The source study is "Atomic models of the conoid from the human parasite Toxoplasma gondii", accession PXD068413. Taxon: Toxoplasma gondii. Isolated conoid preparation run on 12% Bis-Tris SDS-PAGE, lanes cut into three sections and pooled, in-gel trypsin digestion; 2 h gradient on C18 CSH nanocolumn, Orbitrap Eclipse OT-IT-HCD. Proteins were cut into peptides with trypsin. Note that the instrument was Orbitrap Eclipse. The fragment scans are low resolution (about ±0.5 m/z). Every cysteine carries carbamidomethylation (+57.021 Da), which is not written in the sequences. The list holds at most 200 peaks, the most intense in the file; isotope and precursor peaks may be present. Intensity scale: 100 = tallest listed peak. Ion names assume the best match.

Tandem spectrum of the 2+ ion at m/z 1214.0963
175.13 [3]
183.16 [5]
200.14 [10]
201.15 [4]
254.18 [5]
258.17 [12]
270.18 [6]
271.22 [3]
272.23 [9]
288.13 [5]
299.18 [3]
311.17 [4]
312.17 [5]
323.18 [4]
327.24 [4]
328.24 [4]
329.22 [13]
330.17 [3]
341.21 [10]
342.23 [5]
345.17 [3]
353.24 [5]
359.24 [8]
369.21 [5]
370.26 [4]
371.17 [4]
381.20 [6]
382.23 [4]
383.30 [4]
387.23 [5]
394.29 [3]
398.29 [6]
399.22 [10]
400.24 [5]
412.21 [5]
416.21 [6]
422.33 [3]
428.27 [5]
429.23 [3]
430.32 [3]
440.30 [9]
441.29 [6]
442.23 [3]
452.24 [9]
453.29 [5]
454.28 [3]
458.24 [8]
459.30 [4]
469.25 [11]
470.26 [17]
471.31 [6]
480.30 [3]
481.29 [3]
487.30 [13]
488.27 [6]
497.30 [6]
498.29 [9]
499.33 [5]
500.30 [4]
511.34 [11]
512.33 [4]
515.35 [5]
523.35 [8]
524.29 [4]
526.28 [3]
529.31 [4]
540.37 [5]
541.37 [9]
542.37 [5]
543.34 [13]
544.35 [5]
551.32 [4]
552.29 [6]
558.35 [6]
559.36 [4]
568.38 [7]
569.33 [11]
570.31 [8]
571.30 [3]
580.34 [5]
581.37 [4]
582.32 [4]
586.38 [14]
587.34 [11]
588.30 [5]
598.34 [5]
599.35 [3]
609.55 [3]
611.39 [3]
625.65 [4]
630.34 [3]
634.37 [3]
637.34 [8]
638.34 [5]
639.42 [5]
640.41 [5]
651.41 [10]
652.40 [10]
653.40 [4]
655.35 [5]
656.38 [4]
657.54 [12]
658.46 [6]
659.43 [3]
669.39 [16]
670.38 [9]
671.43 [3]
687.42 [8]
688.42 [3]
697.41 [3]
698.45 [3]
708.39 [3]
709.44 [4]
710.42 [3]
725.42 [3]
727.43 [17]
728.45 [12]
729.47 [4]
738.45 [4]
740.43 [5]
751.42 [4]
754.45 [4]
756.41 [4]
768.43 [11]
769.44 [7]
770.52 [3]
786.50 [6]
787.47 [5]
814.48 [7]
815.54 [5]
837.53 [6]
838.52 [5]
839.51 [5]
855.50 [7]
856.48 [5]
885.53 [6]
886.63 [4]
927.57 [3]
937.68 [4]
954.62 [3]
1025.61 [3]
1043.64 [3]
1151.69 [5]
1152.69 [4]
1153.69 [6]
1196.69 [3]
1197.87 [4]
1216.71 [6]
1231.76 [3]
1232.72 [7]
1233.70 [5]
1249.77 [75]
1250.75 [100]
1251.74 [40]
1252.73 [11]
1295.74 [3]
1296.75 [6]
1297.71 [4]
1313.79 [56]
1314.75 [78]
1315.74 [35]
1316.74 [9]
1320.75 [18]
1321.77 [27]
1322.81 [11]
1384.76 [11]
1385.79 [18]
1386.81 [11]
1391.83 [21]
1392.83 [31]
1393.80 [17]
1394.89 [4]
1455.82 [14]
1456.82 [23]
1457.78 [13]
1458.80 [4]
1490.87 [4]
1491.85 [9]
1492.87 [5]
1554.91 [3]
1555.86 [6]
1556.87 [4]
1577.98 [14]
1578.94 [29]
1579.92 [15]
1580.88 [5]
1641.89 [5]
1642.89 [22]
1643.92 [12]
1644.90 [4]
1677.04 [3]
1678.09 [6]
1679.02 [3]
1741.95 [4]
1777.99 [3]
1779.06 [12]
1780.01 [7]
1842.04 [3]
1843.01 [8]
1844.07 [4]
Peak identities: 175.13 y1+, 183.16 b2-NH3+, 200.14 b2+, 272.23 y2+, 311.17 b3-H2O+, 312.17 b3-NH3+, 329.22 b3+, 341.21 y3-H2O+, 359.24 y3+, 398.29 b4-H2O+, 399.22 b4-NH3+, 416.21 b4+, 428.27 y4-H2O+, 469.25 b5-H2O+, 470.26 b5-NH3+, 471.31 b5-NH3+ iso1, 487.30 b5+, 488.27 b5+ iso1, 543.34 y5+, 544.35 y5+ iso1, 558.35 a6+, 568.38 b6-H2O+, 569.33 b6-NH3+, 586.38 b6+, 630.34 y6+, 657.54 y13++, 669.39 b7-H2O+, 687.42 b7+, 688.42 b7+ iso1, 709.44 y7-H2O+, 727.43 y7+, 768.43 b8-H2O+, 786.50 b8+, 814.48 y8+, 855.50 b9-H2O+, 885.53 y9+, 886.63 y9+ iso1, 954.62 b10-H2O+, 1025.61 b11-H2O+, 1043.64 b11+, 1216.71 y12+, 1295.74 y13-H2O+, 1313.79 y13+, 1384.76 y14+, 1455.82 y15+, 1554.91 y16+, 1641.89 y17+, 1842.04 y19+
Putative peptide: AQESAVTVSVAAPPSM[+15.9949]ASPSPSSPR 99%
PTMs: oxidation on M16 | Precursor error: +1.4 ppm | Share of listed intensity explained: 25% | Cleavages seen: 20 of 24 | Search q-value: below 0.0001 | Taxon: Toxoplasma gondii | Precursor neutral mass: 2426.178 Da